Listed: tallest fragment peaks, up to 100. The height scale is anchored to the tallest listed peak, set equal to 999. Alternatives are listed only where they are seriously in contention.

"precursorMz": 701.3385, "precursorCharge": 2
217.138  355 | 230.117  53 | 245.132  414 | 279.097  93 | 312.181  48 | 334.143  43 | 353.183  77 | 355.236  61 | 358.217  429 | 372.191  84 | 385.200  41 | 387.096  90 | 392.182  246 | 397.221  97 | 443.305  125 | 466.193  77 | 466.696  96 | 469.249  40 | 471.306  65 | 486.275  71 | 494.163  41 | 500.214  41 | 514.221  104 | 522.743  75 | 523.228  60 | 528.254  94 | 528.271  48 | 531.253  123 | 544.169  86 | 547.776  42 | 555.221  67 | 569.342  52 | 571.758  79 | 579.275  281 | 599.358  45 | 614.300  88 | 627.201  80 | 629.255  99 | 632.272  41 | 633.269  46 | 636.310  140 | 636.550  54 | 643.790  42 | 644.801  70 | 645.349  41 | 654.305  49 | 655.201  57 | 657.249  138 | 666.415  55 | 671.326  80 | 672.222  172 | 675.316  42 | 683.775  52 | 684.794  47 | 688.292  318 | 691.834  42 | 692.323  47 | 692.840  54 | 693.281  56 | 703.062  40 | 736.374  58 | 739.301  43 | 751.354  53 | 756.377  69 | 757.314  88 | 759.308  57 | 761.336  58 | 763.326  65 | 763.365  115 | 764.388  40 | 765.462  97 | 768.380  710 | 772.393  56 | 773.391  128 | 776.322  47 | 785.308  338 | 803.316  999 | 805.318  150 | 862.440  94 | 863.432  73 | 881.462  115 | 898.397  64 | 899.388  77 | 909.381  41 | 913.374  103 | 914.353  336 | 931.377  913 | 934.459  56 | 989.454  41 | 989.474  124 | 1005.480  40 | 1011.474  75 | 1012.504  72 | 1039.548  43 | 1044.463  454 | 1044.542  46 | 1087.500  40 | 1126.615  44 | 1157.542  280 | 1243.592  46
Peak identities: 217.14 a2 | 245.13 b2 | 355.24 internal LLQ | 358.22 b3 | 397.22 y3 | 443.31 a4 | 466.19 y7++ | 471.31 b4 | 486.28 internal MLLQ | 514.22 y8-NH3++ | 522.74 y8++ | 528.25 y4 | 544.17 internal DC[+57.0215]MH | 571.76 b9++ | 579.28 y9++ | 599.36 b5 | 644.80 y10++ | 688.29 y5 | 692.32 prec-H2O++ | 785.31 y6-H2O | 803.32 y6 | 913.37 y7-H2O | 914.35 y7-NH3 | 931.38 y7 | 1044.46 y8 | 1157.54 y9
Possible peptides:
* LMLLQDC[+57.0215]MHLQ [0.99]
Modifications: carbamidomethylation on C7
Calculated mass: 1400.6614 Da
Error: +0.7 ppm
Share of listed intensity explained: 52%
Cleavages seen: 9 of 10

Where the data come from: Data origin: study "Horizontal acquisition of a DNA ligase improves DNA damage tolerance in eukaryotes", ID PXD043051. The sample derives from Adineta vaga. Soluble protein extraction by Dounce lysis, dialysis, FASP tryptic digestion, nanoUHPLC (C18 25 cm) on timsTOF Pro (Bruker) nanoLC-MS/MS. Sample details: material: whole animal soluble protein extract. The peptides come from proteins digested with trypsin. The measurements were made on timsTOF Pro.